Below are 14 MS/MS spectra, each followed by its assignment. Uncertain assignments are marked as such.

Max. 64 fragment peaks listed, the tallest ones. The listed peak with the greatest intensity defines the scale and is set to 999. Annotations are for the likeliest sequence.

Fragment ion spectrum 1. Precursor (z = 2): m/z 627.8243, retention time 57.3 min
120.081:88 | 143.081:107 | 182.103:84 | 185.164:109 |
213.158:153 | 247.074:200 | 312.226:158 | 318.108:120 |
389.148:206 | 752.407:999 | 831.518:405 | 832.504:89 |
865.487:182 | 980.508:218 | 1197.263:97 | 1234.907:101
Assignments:
  752.407 y6
  865.487 y7 +L
  980.508 y8 +D
  143.081 b2 +AA
  389.148 b4 +MD
  247.074 int MD
  318.108 int AMD
  120.081 Imm-F
Possible peptides:
* AAMDLPFFVSR at M+1 (90%)
Theoretical neutral mass: 1252.6274 Da; Species: Caenorhabditis elegans

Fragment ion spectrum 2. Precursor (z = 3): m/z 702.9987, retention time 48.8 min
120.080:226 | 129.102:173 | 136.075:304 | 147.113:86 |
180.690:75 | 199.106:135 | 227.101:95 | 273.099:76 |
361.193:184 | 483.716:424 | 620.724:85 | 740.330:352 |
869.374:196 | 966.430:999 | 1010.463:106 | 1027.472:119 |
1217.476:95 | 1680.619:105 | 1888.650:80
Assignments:
  361.193 y2 +WR
  740.330 y5 +YSE
  869.374 y6 +E
  966.430 y7 +P
  483.716 y7++
  1027.472 b9
  199.106 int PE-CO
  227.101 int PE
  120.080 Imm-F
  136.075 Imm-Y
Possible peptides:
* GKEEVSFYSLPEYSEWR at M+1 (90%)
Theoretical neutral mass: 2104.9742 Da

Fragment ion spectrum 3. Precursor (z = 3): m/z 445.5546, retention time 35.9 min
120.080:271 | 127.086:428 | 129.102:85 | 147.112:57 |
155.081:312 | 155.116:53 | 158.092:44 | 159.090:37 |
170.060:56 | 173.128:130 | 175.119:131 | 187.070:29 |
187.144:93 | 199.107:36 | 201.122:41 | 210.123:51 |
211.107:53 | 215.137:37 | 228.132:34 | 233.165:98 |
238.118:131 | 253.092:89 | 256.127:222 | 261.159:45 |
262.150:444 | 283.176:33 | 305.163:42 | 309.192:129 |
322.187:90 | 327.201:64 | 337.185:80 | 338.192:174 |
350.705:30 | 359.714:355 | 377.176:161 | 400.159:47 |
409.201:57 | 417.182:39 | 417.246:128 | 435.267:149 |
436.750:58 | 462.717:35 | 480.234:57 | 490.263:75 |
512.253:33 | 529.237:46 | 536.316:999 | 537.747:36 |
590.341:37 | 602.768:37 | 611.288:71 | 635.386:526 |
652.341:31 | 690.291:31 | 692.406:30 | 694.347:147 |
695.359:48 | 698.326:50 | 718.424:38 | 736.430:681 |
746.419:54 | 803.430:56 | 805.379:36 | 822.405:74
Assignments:
  175.119 y1 +R
  262.150 y2 +S
  377.176 y3 +N(+0.98)
  490.263 y4 +L
  694.347 y6 +GF
  822.405 y7 +Q
  480.234 y8++ +H
  537.747 y9++ +D
  611.288 y10++ +F
  261.159 b2 +LF
  698.326 b6
  158.092 y1-NH3
  805.379 y7-NH3
  529.237 y9-NH3++
  602.768 y10-NH3++
  233.165 a2
  400.159 int FDH
  120.080 Imm-F
Possible peptides:
* LFDHQGFLN(+0.98)SR (99%)
Theoretical neutral mass: 1333.6415 Da; Species: Caenorhabditis elegans

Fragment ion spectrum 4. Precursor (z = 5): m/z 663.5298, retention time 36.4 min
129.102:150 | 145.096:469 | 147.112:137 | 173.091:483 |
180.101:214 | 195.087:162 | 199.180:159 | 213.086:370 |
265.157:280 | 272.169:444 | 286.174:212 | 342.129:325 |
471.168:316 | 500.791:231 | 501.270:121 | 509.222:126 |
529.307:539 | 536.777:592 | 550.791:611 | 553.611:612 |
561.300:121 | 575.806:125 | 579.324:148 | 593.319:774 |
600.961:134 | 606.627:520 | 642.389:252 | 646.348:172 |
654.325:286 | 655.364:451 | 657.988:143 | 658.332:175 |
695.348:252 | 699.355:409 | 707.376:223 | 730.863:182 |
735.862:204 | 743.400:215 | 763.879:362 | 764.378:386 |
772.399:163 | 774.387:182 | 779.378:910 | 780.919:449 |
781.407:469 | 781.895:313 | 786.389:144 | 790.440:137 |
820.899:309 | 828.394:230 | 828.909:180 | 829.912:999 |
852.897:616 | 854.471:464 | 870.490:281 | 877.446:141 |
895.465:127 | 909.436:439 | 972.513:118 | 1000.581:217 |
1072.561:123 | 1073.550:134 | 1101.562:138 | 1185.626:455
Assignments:
  529.307 y5
  265.157 y5++
  642.389 y6 +I
  854.471 y8 +PD
  695.348 y12++
  730.863 y13++ +A
  829.912 y15++ +PT
  553.611 y15+++
  195.087 b2 +GH
  536.777 b10++
  1185.626 b11 +L
  593.319 b11++
  699.355 b13++ +PD
  763.879 b14++ +E
  828.394 b15++ +E
  780.919 y15-H3PO4++
  820.899 y15-H2O++
  342.129 int PDE
  471.168 int PDEE
  764.378 b14++ iso1
Possible peptides:
* GHGKLEHEIALPDEEPTAPRTT(+79.97)PDIPASVR (70%)
* GHGKLEHEIALPDEEPTAPRT(+79.97)TPDIPASVR (20%)
Species: Caenorhabditis elegans

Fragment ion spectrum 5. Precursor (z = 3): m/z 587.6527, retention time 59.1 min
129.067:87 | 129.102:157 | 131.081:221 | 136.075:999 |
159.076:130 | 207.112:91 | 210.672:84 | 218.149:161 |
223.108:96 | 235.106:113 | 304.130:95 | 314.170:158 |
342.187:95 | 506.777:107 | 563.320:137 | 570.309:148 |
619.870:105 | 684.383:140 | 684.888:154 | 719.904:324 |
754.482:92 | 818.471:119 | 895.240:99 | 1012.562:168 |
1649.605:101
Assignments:
  218.149 y2 +AK
  818.471 y7
  1012.562 y9 +GH
  506.777 y9++
  563.320 y10++ +I
  619.870 y11++ +L
  684.383 y12++ +E
  719.904 y13++ +A
  159.076 b2 +AS
  129.102 y1-H2O
  754.482 y7-CH4SO
  304.130 b3-H2O
  131.081 a2
  207.112 int YA-CO
  235.106 int YA
  314.170 int AEL
  136.075 Imm-Y
  684.888 y12++ iso1
Possible peptides:
* ASYAELIGHLQM(+15.99)VLAK at M+1 (99%)
Theoretical neutral mass: 1758.9338 Da; Species: Caenorhabditis elegans

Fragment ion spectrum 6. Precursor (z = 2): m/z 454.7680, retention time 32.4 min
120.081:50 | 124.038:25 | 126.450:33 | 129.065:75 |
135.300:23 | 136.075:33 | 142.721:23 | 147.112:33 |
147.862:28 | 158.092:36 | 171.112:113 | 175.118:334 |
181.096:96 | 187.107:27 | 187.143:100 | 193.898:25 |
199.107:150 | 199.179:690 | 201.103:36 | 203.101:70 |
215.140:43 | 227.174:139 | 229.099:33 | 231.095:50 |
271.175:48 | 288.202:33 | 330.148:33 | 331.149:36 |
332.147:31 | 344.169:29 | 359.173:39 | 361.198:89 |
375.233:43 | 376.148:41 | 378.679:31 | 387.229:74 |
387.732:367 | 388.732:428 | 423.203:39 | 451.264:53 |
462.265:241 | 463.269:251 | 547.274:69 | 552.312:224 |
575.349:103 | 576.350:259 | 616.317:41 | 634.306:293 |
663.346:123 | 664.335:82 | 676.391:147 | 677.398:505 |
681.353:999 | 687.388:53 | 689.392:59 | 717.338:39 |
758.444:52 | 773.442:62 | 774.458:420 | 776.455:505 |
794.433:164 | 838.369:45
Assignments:
  175.118 y1 +R
  288.202 y2 +I
  451.264 y3 +Y
  552.312 y4 +T
  681.353 y5 +E
  794.433 y6 +I
  227.174 b2 +LI
  158.092 y1-NH3
  271.175 y2-NH3
  663.346 y5-H2O
  199.179 a2
  136.075 Imm-Y
Possible peptides:
* LIETYIR at M+1 (99%)
Theoretical neutral mass: 906.5175 Da; Species: Caenorhabditis elegans

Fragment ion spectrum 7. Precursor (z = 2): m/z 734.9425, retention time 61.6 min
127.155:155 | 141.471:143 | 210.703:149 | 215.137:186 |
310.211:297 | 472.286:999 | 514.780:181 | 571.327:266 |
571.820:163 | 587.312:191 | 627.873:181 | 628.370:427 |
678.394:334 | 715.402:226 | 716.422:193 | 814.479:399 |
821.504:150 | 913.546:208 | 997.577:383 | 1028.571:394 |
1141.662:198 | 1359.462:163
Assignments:
  472.286 y4
  587.312 y5 +D
  715.402 y6 +K
  814.479 y7 +V
  913.546 y8 +V
  1028.571 y9 +D
  514.780 y9++
  1141.662 y10 +L
  571.327 y10++
  627.873 y11++ +L
  678.394 y12++ +T
  215.137 b2 +IT
  997.577 b9
  310.211 b3-H2O
Possible peptides:
* ITLLDVVKDPISR (99%)
Theoretical neutral mass: 1467.8661 Da; Species: Caenorhabditis elegans

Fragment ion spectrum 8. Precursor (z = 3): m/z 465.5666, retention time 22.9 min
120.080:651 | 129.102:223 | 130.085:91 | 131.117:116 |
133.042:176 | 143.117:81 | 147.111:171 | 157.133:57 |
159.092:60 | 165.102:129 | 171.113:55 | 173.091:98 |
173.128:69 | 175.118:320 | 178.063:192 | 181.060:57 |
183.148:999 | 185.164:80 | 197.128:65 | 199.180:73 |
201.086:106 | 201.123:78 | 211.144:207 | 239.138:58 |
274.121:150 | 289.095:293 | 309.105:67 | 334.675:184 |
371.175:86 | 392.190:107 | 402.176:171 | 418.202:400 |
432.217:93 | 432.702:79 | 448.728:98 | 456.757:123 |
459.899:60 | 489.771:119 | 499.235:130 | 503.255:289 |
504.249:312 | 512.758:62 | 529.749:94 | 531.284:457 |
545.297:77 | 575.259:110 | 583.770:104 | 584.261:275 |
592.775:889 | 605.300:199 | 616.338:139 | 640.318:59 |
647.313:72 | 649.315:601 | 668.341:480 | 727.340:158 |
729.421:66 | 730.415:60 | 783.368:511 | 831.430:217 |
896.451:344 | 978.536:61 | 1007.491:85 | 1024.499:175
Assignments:
  175.118 y1 +R
  418.202 y3 +NE
  531.284 y4 +I
  668.341 y5 +H
  334.675 y5++
  783.368 y6 +D
  392.190 y6++
  896.451 y7 +I
  448.728 y7++
  1024.499 y8 +Q
  512.758 y8++
  592.775 y9++ +C(+57.02)
  649.315 y10++ +L
  211.144 b2 +PL
  371.175 b3 +C(+57.02)
  499.235 b4 +Q
  727.340 b6 +ID
  432.702 b7++ +H
  1007.491 y8-NH3
  504.249 y8-NH3++
  583.770 y9-H2O++
  584.261 y9-NH3++
  640.318 y10-H2O++
  183.148 a2
  274.121 int LC(+57.02)
  289.095 int C(+57.02)Q
  402.176 int LC(+57.02)Q
  133.042 Imm-C(cam)
Possible peptides:
* PLC(+57.02)QIDHINER (99%)
Theoretical neutral mass: 1393.6772 Da; Species: Caenorhabditis elegans

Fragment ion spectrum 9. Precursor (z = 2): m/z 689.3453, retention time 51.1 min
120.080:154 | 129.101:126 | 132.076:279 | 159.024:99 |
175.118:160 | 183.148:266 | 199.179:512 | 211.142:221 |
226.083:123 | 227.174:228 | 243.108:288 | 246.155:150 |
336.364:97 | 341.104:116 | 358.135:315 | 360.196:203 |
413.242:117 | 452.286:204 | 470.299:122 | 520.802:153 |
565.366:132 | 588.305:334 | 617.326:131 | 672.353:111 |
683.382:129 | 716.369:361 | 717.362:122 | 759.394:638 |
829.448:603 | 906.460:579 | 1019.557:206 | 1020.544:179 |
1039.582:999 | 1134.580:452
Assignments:
  175.118 y1 +R
  246.155 y2 +A
  617.326 y5 +LEE
  759.394 y7 +AA
  906.460 y8 +F
  1019.557 y9 +L
  1134.580 y10 +D
  243.108 b2 +NQ
  358.135 b3 +D
  226.083 b2-NH3
  341.104 b3-NH3
  120.080 Imm-F
Possible peptides:
* NQDLFAALEEAR at M+1 (99%)
Theoretical neutral mass: 1375.6732 Da; Species: Caenorhabditis elegans

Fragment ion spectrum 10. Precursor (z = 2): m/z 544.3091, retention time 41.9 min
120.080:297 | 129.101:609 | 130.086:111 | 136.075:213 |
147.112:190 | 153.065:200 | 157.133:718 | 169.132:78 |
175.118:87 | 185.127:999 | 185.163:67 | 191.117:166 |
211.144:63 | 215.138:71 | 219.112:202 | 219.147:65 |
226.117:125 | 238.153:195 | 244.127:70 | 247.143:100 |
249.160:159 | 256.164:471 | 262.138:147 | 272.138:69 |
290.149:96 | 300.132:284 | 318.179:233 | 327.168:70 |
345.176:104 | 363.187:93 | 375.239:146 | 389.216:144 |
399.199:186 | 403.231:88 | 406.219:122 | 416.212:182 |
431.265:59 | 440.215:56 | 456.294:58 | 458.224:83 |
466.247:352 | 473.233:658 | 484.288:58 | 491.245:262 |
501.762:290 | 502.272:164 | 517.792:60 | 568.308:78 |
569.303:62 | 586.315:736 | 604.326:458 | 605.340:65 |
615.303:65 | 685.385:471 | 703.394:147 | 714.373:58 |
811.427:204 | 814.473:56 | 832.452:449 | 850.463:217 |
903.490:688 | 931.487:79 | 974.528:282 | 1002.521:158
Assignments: nothing assigned
Possible peptides: not identified

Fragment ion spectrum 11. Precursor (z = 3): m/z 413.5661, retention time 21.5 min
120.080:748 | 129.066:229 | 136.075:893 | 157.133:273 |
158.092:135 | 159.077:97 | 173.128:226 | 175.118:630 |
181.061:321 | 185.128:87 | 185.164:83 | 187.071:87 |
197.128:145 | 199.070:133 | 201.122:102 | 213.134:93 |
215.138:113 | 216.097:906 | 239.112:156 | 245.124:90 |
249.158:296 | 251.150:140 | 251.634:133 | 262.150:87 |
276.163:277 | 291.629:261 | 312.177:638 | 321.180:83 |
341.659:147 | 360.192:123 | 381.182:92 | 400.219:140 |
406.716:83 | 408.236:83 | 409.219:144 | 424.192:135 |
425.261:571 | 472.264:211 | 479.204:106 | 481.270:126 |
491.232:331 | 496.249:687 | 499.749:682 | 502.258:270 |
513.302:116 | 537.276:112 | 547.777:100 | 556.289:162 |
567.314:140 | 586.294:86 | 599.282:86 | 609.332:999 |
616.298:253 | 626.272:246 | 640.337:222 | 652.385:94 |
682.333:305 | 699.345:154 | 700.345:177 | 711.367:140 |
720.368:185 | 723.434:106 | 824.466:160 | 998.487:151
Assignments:
  175.118 y1 +R
  312.177 y2 +H
  425.261 y3 +L
  213.134 y3++
  652.385 y5 +NI
  723.434 y6 +A
  824.466 y7 +T
  481.270 y8++ +H
  321.180 y8+++
  586.294 b5
  700.345 b6 +N
  158.092 y1-NH3
  408.236 y3-NH3
  472.264 y8-H2O++
  682.333 b6-H2O
  249.158 a2
  400.219 int TANI
  424.192 int HTAN
  136.075 Imm-Y
Possible peptides:
* YLHTANILHR at M+1 (99%)
Theoretical neutral mass: 1236.6727 Da; Species: Caenorhabditis elegans

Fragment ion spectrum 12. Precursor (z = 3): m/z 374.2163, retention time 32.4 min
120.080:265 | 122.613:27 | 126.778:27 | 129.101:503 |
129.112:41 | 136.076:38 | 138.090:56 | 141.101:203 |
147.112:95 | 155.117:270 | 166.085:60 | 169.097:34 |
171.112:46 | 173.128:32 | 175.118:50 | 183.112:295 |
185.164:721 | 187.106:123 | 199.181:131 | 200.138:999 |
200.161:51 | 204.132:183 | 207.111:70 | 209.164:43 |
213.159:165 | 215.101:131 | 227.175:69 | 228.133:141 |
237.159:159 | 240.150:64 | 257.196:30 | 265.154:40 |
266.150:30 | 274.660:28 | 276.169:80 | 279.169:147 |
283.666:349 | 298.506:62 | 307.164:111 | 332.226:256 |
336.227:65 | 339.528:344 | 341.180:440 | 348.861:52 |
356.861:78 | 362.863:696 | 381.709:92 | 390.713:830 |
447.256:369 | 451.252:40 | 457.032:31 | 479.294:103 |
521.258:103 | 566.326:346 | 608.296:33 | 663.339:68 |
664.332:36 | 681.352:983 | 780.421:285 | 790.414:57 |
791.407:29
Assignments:
  147.112 y1 +K
  332.226 y2 +K(+57.02)
  479.294 y3 +F
  240.150 y3++
  566.326 y4 +S
  283.666 y4++
  681.352 y5 +D
  341.180 y5++
  780.421 y6 +V
  390.713 y6++
  447.256 y7++ +L
  298.506 y7+++
  228.133 b2 +NL
  129.101 y1-H2O
  274.660 y4-H2O++
  663.339 y5-H2O
  664.332 y5-NH3
  381.709 y6-H2O++
  200.138 a2
  185.164 int LV-CO
  187.106 int VD-CO
  199.181 int LL-CO
  213.159 int LV
  215.101 int VD
  227.175 int LL
  120.080 Imm-F
Possible peptides:
* NLLVDSFK(+57.02)K (55%)
* NLLVDSFKK(+57.02) (20%)

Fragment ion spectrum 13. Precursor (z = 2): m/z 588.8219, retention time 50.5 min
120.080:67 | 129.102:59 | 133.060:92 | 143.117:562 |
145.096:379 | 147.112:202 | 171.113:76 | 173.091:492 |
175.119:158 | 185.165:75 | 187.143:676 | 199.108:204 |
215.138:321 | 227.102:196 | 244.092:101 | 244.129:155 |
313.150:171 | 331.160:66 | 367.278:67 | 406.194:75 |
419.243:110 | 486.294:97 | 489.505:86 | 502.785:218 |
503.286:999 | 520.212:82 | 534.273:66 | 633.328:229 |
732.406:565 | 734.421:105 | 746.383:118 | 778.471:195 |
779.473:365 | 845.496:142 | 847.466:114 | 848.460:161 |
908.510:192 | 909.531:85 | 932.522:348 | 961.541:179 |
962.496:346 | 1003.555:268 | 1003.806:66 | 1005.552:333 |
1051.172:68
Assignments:
  175.119 y1 +R
  419.243 y3 +MI
  534.273 y4 +D
  732.406 y6 +VV
  845.496 y7 +I
  932.522 y8 +S
  1003.555 y9 +A
  173.091 b2 +TA
  244.129 b3 +A
  331.160 b4 +S
  313.150 b4-H2O
  145.096 a2
Possible peptides:
* TAASIVVDMIR at M+1 (90%)
Theoretical neutral mass: 1174.6380 Da; Species: Caenorhabditis elegans

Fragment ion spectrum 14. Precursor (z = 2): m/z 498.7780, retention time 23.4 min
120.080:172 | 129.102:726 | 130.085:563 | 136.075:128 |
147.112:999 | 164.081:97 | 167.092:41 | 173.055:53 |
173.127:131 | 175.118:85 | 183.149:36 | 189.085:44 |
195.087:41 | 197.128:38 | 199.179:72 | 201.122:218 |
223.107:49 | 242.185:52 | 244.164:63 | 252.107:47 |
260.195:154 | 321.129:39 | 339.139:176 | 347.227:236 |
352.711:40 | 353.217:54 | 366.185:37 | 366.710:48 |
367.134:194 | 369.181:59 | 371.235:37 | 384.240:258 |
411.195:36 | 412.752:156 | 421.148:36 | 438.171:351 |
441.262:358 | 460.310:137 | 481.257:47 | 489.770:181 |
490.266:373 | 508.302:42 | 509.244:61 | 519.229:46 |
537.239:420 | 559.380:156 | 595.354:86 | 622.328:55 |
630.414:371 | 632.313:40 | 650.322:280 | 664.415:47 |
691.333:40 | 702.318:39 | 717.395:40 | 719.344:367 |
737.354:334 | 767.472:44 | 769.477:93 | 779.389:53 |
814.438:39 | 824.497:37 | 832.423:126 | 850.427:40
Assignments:
  147.112 y1 +K
  260.195 y2 +I
  347.227 y3 +S
  460.310 y4 +I
  559.380 y5 +V
  630.414 y6 +A
  767.472 y7 +H
  384.240 y7++
  824.497 y8 +G
  412.752 y8++
  441.262 y9++ +G
  173.055 b2 +N(+0.98)G
  367.134 b4 +GH
  438.171 b5 +A
  537.239 b6 +V
  650.322 b7 +I
  737.354 b8 +S
  369.181 b8++
  129.102 y1-H2O
  130.085 y1-NH3
  242.185 y2-H2O
  421.148 b5-NH3
  519.229 b6-H2O
  632.313 b7-H2O
  719.344 b8-H2O
  832.423 b9-H2O
  339.139 a4
  509.244 a6
  622.328 a7
  489.770 precursor-H2O++
  490.266 precursor-NH3++
  167.092 int GH-CO
  173.127 int IS-CO
  195.087 int GH
  201.122 int IS
  252.107 int GGH
Possible peptides:
* N(+0.98)GGHAVISIK (99%)
Theoretical neutral mass: 995.5400 Da; Species: Caenorhabditis elegans

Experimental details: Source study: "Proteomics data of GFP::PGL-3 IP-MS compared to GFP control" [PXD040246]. Origin (species): Caenorhabditis elegans. Recorded for this sample: material: embryos; treatment: heat stress (26 °C); extract: GFP-Trap immunoprecipitation. The proteins had been digested by trypsin. The instrument was Orbitrap Exploris 480, and the fragmentation method was HCD.